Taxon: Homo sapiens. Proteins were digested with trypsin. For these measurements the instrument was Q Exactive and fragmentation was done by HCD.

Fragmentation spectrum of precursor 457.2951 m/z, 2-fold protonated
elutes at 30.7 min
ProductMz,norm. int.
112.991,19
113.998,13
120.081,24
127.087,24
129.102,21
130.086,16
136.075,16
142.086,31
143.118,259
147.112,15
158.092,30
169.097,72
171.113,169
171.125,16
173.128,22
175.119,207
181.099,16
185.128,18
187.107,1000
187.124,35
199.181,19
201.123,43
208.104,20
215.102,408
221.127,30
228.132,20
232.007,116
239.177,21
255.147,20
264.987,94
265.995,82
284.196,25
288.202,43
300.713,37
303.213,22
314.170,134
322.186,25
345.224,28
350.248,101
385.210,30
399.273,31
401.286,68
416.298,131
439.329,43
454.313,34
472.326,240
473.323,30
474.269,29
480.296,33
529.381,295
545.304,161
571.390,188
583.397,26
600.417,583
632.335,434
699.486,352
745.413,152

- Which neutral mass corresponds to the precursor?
  A neutral mass of 912.576 Da follows from (m/z − 1.00728) × 2.

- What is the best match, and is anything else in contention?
  DVVALIRK
How sure: very high, 99%

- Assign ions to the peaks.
  147.112 is y1, 303.213 is y2, 416.298 is y3, 529.381 is y4, 600.417 is y5, 300.713 is y5++, 699.486 is y6, 350.248 is y6++, 215.102 is b2, 314.170 is b3, 385.210 is b4, 129.102 is y1-H2O, 130.086 is y1-NH3, 399.273 is y3-NH3, 583.397 is y5-NH3, 187.107 is a2, 143.118 is int(VA-CO), 171.113 is int(VA), 185.128 is int(AL), 284.196 is int(VAL), 454.313 is int(ALIR)

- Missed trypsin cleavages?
  The missed-cleavage count is 1, with no cut after R7.